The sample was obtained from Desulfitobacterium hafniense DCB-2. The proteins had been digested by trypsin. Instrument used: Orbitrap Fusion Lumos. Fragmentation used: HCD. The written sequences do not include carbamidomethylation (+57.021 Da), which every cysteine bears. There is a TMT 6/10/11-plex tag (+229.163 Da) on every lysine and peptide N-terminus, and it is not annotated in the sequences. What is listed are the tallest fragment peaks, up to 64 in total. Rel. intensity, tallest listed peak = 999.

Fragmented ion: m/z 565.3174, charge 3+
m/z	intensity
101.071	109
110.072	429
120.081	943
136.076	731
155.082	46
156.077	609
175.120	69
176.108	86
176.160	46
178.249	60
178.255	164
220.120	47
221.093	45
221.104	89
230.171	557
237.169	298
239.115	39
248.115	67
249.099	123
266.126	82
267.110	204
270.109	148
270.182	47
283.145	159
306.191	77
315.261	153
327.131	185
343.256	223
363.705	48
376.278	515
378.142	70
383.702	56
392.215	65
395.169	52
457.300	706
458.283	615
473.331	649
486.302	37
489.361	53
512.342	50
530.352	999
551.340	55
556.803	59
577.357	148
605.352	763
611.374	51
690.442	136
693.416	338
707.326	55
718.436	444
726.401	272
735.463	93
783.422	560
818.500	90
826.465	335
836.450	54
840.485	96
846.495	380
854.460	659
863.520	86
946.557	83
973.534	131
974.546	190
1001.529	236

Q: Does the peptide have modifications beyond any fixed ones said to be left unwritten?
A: No modification to report.

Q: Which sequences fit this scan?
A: INPGDGAFYGPK
How sure: firm, 99%

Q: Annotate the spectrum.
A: 120.08 (imm F), 136.08 (imm Y), 155.08 (internal PG), 221.09 (internal YG), 230.17 (intact tag), 237.17 (y2²⁺), 270.11 (internal PGD), 315.26 (a1), 327.13 (internal PGDG), 343.26 (b1), 376.28 (y1), 457.30 (b2), 473.33 (y2), 512.34 (y3-H2O), 530.35 (y3), 611.37 (b4), 693.42 (y4), 726.40 (b5), 783.42 (b6), 826.47 (a7), 836.45 (b7-H2O), 840.49 (y5), 854.46 (b7), 973.53 (a8), 1001.53 (b8)

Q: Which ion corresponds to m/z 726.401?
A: Identity of m/z 726.401: b5 - the first 5 residues (INPGD), charge 1+.

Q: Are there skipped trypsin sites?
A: There are none.

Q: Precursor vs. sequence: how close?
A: The error is +3.7 ppm relative to the theoretical m/z of 565.3153.